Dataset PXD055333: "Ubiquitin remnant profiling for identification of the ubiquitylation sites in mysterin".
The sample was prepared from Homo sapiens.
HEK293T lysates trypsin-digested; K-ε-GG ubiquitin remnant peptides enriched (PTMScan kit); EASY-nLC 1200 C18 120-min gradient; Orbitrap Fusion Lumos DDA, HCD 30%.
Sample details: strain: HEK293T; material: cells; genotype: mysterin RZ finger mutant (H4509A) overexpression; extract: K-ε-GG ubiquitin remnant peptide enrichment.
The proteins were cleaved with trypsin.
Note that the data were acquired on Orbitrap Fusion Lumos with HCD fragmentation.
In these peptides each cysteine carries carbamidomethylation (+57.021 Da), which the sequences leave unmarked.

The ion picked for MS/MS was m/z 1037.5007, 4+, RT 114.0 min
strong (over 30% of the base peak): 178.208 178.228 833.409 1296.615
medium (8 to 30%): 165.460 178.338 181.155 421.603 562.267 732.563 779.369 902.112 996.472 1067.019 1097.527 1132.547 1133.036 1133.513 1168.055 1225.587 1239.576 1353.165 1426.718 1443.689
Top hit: CPHPLTFDVNNPLHLDYVMAAANLFAQTYGLTGSQDR 90%
Mods: only the fixed ones
Molecular formula: C184H276N50O56S2
Matched intensity: 45%
Bond coverage: 11 of 36
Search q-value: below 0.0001
Organism: Homo sapiens
Stretches of unproven order: C1-N11, P12-V18, A21-L24, G30-T32, G33-R37
Fragment assignments: 562.27 (y5), 833.41 (y8), 996.47 (y9), 1097.53 (y10), 1225.59 (y11), 1296.62 (y12), 1443.69 (y13), 1426.72 (y26++), 1067.02 (b18++), 1132.55 (b19++), 1168.06 (b20++), 902.11 (b24+++)